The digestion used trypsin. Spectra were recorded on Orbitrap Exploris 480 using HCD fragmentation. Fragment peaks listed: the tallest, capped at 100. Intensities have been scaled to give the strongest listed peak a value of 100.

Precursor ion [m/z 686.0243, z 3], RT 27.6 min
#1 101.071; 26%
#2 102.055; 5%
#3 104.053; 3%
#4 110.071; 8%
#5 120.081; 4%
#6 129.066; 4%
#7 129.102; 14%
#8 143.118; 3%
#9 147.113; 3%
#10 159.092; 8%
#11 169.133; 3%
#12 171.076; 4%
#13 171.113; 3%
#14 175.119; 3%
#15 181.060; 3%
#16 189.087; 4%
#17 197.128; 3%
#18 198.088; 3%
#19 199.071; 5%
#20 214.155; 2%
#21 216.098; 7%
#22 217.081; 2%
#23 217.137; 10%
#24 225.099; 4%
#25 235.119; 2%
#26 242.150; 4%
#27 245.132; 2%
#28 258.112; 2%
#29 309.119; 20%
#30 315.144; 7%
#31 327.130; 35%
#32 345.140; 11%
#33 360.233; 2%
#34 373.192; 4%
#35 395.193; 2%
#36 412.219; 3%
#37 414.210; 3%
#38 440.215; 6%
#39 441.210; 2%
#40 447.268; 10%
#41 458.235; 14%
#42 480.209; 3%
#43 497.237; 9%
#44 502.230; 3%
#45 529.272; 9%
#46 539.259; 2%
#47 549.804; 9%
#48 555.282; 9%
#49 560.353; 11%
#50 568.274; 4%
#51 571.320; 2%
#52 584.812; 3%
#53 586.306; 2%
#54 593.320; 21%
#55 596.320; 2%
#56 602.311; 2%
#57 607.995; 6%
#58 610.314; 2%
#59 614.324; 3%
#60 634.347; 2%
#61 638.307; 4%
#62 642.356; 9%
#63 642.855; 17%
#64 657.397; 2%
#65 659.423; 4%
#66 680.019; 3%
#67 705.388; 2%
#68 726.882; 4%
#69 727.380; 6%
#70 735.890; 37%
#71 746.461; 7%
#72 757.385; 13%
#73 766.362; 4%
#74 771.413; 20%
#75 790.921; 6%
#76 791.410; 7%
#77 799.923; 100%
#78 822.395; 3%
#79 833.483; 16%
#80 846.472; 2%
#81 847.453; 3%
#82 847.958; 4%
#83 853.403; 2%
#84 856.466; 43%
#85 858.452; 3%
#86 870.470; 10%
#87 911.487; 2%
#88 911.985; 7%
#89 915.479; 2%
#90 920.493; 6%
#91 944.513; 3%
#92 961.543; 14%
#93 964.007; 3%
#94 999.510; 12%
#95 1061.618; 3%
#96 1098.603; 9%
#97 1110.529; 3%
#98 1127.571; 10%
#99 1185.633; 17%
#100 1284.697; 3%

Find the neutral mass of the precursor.
2055.051 Da, i.e. (m/z − 1.00728) × 3.

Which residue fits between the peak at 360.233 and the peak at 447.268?
With a residue mass of 87.032, serine (S) matches the gap of 87.035.

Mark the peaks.
imm Q: 101.071
a1+: 102.055
imm H: 110.071
int. GA: 129.066
y1-H2O+: 129.102
int. LG-CO: 143.118
y1+: 147.113
imm W: 159.092
int. LG: 171.113
a2+: 189.087
int. SQ-H2O: 198.088
b2-H2O+: 199.071
int. QL-CO: 214.155
int. SQ: 216.098
b2+: 217.081
int. SH: 225.099
int. QL: 242.150
int. GAW: 315.144
b3-H2O+: 327.130
b3+: 345.140
y3+: 360.233
int. GAWV: 414.210
b4-H2O+: 440.215
y4+: 447.268
b5-H2O+: 497.237
b10-H2O++: 539.259
y10++: 549.804
y5+: 560.353
b6-H2O+: 568.274
y11-NH3++: 584.812
y11++: 593.320
y12-NH3++: 634.347
y12++: 642.855
y6+: 659.423
precursor-H2O+++: 680.019
y13-H2O++: 726.882
y13-NH3++: 727.380
y13++: 735.890
y14++: 771.413
y15-H2O++: 790.921
y15-NH3++: 791.410
y15++: 799.923
y8+: 833.483
y16-H2O++: 847.453
y16-NH3++: 847.958
y16++: 856.466
y17-H2O++: 911.487
y17-NH3++: 911.985
y17++: 920.493
y9-NH3+: 944.513
y9+: 961.543
y18++: 964.007
y10+: 1098.603
y11+: 1185.633
y12+: 1284.697

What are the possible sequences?
ESQLGAWVSHQSSVISGRK, probability 99%